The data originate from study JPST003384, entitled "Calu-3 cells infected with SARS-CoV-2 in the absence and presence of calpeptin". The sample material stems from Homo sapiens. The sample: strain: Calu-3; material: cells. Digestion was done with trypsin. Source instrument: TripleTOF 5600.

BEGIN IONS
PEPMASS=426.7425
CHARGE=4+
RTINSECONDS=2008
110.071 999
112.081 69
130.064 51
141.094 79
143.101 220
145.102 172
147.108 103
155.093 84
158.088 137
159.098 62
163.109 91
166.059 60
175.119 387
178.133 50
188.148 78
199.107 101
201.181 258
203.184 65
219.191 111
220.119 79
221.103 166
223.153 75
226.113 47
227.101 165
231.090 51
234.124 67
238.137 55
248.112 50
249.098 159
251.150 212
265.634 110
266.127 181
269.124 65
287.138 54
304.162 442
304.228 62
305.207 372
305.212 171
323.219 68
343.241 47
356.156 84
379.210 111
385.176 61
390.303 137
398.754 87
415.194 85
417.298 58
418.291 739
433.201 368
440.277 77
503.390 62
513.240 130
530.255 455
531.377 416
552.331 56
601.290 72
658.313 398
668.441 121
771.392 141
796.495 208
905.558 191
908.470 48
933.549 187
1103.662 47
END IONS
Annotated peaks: 110.07 imm H | 175.12 y1 | 199.11 internal PE-CO | 223.15 internal LH-CO | 227.10 internal PE | 251.15 internal LH | 265.63 y4++ | 287.14 y2-NH3 | 304.16 y2 | 305.21 cleaved tag | 379.21 internal LHQ | 390.30 a1 | 398.75 b4++ | 415.19 y3-H2O | 418.29 b1 | 433.20 y3 | 503.39 a2 | 513.24 y4-NH3 | 530.26 y4 | 531.38 b2 | 552.33 b7++ | 601.29 y5 | 658.31 y6 | 668.44 b3 | 771.39 y7 | 796.50 b4 | 905.56 a5 | 908.47 y8 | 933.55 b5 | 1103.66 b7
Shortlist:
#1 [+304.2054]-ILHQHLGAPEER - very high, 99%
Modified residues: an iTRAQ 8-plex tag on the N-terminus; Molecular formula: C68[13C]7H122N23[15N]O21; Theoretical neutral mass: 1702.9422 Da; Precursor error: -0.7 ppm; Protein match: Myoferlin (MYOF, Q9NZM1); Organism: Homo sapiens; Precursor neutral mass: 1702.941 Da